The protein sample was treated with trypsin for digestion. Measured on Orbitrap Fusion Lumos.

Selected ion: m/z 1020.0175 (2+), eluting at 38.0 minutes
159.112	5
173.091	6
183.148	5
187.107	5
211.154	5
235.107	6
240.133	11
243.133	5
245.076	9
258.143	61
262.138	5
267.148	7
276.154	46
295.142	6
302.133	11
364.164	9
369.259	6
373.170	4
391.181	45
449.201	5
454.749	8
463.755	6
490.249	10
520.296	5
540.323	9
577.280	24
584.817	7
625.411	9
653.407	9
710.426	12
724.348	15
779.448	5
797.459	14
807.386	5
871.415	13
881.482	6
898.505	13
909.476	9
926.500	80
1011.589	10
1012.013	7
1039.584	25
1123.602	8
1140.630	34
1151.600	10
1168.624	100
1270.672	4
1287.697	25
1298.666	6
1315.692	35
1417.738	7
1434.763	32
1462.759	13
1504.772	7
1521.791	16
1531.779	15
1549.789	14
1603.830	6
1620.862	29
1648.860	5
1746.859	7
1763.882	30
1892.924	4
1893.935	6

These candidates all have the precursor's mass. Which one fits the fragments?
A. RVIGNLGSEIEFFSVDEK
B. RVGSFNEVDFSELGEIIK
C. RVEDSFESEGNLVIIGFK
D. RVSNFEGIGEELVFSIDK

Answer: A
b and y ion matches: 24 for A, 1 for B, 1 for C and 2 for D.

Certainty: 0.99
Ions assigned:
| m/z | ion |
|---|---|
| 1168.624 | b11 |
| 926.500 | b9 |
| 258.143 | y2-H2O |
| 276.154 | y2 |
| 391.181 | y3 |
| 1315.692 | b12 |
| 1140.630 | a11 |
| 1434.763 | a13 |
| 1763.882 | b16 |
| 1620.862 | a15 |
| 1039.584 | b10 |
| 1287.697 | a12 |
| 577.280 | y5 |
| 1521.791 | a14 |
| 724.348 | y6 |
| 1531.779 | b14-H2O |
| 1549.789 | b14 |
| 797.459 | b8 |
| 871.415 | y7 |
| 898.505 | a9 |
| 1462.759 | b13 |
| 710.426 | b7 |
| 302.133 | int(SVD) |
| 1151.600 | b11-NH3 |
| 490.249 | y4 |
| 1011.589 | a10 |
| 540.323 | b5 |
| 625.411 | a6 |
| 909.476 | b9-NH3 |
| 245.076 | int(DE) |
| 653.407 | b6 |
| 454.749 | b9-H2O++ |
| 1746.859 | b16-NH3 |
| 584.817 | b11++ |
| 267.148 | int(FF-CO) |
| 295.142 | int(FF) |
| 1298.666 | b12-NH3 |
| 235.107 | int(FS) |
| 1893.935 | b17 isotope |
| 463.755 | b9++ |
| 369.259 | b3 |
| 779.448 | b8-H2O |
| 1648.860 | b15 |
| 187.107 | int(SV) |
| 243.133 | int(EI) |
| 159.112 | int(SV-CO) |
| 449.201 | int(FSVD) |
| 520.296 | b10++ |
| 807.386 | y14++ |
| 1892.924 | b17 |
| 373.170 | y3-H2O |